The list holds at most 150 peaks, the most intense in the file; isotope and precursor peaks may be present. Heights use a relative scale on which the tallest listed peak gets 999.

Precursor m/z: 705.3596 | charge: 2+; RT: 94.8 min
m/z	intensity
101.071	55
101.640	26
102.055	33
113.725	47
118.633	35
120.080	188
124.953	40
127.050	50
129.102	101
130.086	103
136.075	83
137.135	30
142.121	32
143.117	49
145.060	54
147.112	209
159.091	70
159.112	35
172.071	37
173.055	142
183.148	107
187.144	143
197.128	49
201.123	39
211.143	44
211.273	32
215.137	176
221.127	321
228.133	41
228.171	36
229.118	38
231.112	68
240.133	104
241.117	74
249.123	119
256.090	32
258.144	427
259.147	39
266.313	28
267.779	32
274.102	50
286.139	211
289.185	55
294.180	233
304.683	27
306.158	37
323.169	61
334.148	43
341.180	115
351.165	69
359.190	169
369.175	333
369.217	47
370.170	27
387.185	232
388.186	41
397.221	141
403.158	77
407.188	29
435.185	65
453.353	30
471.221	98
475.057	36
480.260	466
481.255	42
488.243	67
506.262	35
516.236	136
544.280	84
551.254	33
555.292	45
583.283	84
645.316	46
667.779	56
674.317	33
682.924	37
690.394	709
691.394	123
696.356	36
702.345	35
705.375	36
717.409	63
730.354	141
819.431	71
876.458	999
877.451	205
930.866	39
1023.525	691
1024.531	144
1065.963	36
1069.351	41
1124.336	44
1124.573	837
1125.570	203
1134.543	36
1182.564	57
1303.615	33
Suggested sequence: N[+0.9840]GITFGEPIWFK
Match confidence: 0.98
Chemical formula: C69H96N14O18
Calculated mass: 1408.7027 Da
Mass error: +1.4 ppm
Share of listed intensity explained: 71%
Cleavages seen: 9 of 11
Protein match: Chlorophyll a-b binding protein, chloroplastic (AXG93_2886s1110, A0A176WMR9)
Position in protein: 123-134
Neutral mass: 1408.705 Da
Ion assignments: 102.055 is E immonium; 120.080 is F immonium; 129.102 is y1-H2O; 130.086 is y1-NH3; 145.060 is a2; 147.112 is y1; 159.091 is W immonium; 173.055 is b2; 183.148 is internal-PI-CO; 187.144 is internal-IT-CO; 197.128 is internal-IT-H2O; 211.143 is internal-PI; 215.137 is internal-IT; 221.127 is internal-TF-CO; 231.112 is internal-TF-H2O; 249.123 is internal-TF; 258.144 is a3; 259.147 is a3 isotope; 286.139 is b3; 294.180 is y2; 359.190 is a4; 369.175 is b4-H2O; 387.185 is b4; 388.186 is b4 isotope; 397.221 is internal-PIW; 435.185 is internal-TFGE; 480.260 is y3; 690.394 is y5; 691.394 is y5 isotope; 696.356 is prec-H2O²⁺; 819.431 is y6; 876.458 is y7; 1023.525 is y8; 1024.531 is y8 isotope; 1124.573 is y9; 1125.570 is y9 isotope

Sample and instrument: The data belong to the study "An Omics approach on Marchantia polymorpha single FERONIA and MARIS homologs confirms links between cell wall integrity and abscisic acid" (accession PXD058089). Sample: Marchantia polymorpha. Digested with trypsin. Instrument = Q Exactive Plus; fragmentation = HCD.